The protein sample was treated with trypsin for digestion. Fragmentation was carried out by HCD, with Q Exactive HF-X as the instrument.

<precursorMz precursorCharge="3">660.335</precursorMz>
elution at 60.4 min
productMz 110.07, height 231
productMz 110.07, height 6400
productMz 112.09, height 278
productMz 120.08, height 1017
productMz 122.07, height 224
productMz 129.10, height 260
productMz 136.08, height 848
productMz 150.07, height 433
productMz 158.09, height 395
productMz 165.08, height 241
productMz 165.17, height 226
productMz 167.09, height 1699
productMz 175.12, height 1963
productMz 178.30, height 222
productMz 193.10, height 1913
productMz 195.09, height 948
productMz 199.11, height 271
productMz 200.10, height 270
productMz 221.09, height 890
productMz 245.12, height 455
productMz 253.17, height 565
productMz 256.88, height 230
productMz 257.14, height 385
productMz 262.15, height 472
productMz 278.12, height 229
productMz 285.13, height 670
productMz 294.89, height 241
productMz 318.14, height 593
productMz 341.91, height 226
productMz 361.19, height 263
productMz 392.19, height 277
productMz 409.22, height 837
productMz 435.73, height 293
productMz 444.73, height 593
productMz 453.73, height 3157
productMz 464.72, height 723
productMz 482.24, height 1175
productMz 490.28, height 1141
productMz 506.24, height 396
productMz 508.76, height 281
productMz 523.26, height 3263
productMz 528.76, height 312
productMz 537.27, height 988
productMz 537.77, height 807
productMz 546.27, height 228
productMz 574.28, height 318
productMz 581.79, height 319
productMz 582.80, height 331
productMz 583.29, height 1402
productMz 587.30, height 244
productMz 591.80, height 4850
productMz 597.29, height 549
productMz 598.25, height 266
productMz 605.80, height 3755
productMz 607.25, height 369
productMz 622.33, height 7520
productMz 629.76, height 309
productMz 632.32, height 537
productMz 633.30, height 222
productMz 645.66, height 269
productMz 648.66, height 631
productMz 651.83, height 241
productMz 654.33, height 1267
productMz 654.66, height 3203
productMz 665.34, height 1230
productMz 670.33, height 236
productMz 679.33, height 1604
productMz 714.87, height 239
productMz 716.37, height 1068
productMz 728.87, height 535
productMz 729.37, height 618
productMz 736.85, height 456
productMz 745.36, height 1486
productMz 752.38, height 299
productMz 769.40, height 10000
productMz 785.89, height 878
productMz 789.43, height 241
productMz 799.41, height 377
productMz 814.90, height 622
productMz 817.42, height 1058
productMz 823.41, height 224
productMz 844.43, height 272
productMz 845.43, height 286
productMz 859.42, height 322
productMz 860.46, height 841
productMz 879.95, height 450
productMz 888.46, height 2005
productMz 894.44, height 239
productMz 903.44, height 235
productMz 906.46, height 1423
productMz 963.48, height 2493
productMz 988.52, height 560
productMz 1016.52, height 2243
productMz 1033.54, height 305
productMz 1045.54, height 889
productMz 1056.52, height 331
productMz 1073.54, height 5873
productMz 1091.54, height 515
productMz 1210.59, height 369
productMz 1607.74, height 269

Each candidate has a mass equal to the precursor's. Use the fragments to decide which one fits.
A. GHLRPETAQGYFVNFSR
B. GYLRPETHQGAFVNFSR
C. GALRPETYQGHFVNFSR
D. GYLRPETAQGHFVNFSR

Choose D, GYLRPETAQGHFVNFSR.

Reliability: 99%
Peak identities: 110.07 is imm(H) | 112.09 is imm(R-17) | 120.08 is imm(F) | 136.08 is imm(Y) | 158.09 is y1-17 | 167.09 is GH-28 internal | 175.12 is y1 | 193.10 is a2 | 195.09 is GH internal | 200.10 is AQ internal | 221.09 is b2 | 245.12 is y2-17 | 257.14 is HF-28 internal | 262.15 is y2 | 285.13 is HF internal | 361.19 is FVN internal | 392.19 is y3-17 | 409.22 is y3 | 435.73 is b8-18^2 | 444.73 is b8^2 | 453.73 is y7^2 | 482.24 is y8^2 | 490.28 is b4 | 506.24 is y4-17 | 508.76 is b9^2 | 523.26 is y4 | 528.76 is b10-17^2 | 537.27 is b10^2 | 546.27 is y9^2 | 581.79 is y10^2 | 597.29 is b11-17^2 | 605.80 is b11^2 | 622.33 is y5 | 632.32 is y11^2 | 654.33 is parent-18^3 | 654.66 is parent-17^3 | 670.33 is b12-18^2 | 679.33 is b12^2 | 716.37 is b6 | 728.87 is b13^2 | 729.37 is b13^2 isotope | 736.85 is y13-17^2 | 745.36 is y13^2 | 752.38 is y6-17 | 769.40 is y6 | 785.89 is b14^2 | 789.43 is a7 | 799.41 is b7-18 | 814.90 is y14-17^2 | 817.42 is b7 | 823.41 is y14^2 | 859.42 is b15^2 | 860.46 is a8 | 879.95 is y15^2 | 888.46 is b8 | 906.46 is y7 | 963.48 is y8 | 988.52 is a9 | 1016.52 is b9 | 1045.54 is a10 | 1056.52 is b10-17 | 1073.54 is b10 | 1091.54 is y9 | 1210.59 is b11